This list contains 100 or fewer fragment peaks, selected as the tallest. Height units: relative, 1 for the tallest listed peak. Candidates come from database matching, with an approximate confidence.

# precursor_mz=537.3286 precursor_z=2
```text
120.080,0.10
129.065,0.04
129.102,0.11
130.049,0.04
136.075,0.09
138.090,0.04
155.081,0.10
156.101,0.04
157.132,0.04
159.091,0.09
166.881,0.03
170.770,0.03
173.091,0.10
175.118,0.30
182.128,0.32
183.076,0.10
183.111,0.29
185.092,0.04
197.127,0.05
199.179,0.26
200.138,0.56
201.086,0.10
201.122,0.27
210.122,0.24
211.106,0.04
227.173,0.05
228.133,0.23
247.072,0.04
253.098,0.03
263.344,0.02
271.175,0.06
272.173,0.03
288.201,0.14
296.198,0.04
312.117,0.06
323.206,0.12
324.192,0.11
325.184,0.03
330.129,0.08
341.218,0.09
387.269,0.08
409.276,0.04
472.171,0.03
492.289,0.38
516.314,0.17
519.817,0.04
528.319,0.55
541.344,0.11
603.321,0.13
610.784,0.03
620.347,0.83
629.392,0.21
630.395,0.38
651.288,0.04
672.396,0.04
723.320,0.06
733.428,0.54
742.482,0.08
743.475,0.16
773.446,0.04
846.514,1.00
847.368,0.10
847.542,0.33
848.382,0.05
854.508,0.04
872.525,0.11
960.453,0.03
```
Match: QVLIQGFLR - 0.99
PTMs: none; Chemical formula: C50H84N14O12; Calculated mass: 1072.6393 Da; Error: +3.1 ppm; Share of listed intensity explained: 56%; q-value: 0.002
Peak annotations: 120.08 [imm F] | 175.12 [y1] | 199.18 [int LI-CO] | 200.14 [a2] | 210.12 [b2-H2O] | 211.11 [b2-NH3] | 227.17 [int LI] | 228.13 [b2] | 271.18 [y2-NH3] | 288.20 [y2] | 323.21 [b3-H2O] | 324.19 [b3-NH3] | 341.22 [b3] | 492.29 [y4] | 528.32 [p-H2O(2+)] | 603.32 [y5-NH3] | 620.35 [y5] | 733.43 [y6] | 846.51 [y7]

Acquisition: The peptides come from proteins digested with trypsin. The fragmentation method was HCD, and the measurements were made on Orbitrap Exploris 480.